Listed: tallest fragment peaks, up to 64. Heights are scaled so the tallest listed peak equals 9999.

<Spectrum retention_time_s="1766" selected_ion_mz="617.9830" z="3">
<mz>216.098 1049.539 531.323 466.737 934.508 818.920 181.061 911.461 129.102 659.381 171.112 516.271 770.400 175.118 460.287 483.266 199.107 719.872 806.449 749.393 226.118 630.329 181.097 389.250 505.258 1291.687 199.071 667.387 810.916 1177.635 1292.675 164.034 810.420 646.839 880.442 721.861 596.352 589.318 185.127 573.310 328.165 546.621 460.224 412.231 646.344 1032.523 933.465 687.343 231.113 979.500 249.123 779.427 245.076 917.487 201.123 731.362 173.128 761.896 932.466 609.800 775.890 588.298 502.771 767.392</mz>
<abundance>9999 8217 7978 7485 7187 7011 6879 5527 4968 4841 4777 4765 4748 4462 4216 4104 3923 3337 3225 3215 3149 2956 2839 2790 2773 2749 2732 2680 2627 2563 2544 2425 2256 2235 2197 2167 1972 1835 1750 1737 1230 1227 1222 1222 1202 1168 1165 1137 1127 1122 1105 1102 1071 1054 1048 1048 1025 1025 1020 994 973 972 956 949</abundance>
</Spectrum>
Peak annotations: 175.118 -> y_1 +R; 389.250 -> y_3 +LT; 460.287 -> y_4 +A; 531.323 -> y_5 +A; 659.381 -> y_6 +Q; 806.449 -> y_7 +F; 934.508 -> y_8 +Q; 1049.539 -> y_9 +D; 1177.635 -> y_10 +K; 589.318 -> y_10++; 646.344 -> y_11++ +N; 719.872 -> y_12++ +F; 770.400 -> y_13++ +T; 818.920 -> y_14++ +P; 216.098 -> b_2 +SQ; 917.487 -> y_8-NH3; 516.271 -> y_9-H2O++; 199.071 -> b_2-NH3; 171.112 -> int. PT-CO; 181.097 -> int. PT-H2O; 185.127 -> int. AL; 199.107 -> int. PT; 226.118 -> int. QP; 231.113 -> int. TF-H2O; 249.123 -> int. TF
Putative peptide: SQPTFNKDQFQAALTR
Certainty: very high, 99%
Lower-ranked matches: nothing close
Modifications: none | Formula: C81H126N24O26 | Calculated monoisotopic mass: 1850.9275 Da

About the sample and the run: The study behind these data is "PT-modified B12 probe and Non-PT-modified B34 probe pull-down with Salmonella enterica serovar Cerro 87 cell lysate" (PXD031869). Sample: Salmonella enterica subsp. enterica serovar Cerro. Sample details: strain: Cerro 87; material: cell lysate pull-down; medium: LB; treatment: PT-modified DNA probe B12 pull-down. The proteins were cleaved with trypsin. Instrument | Q Exactive.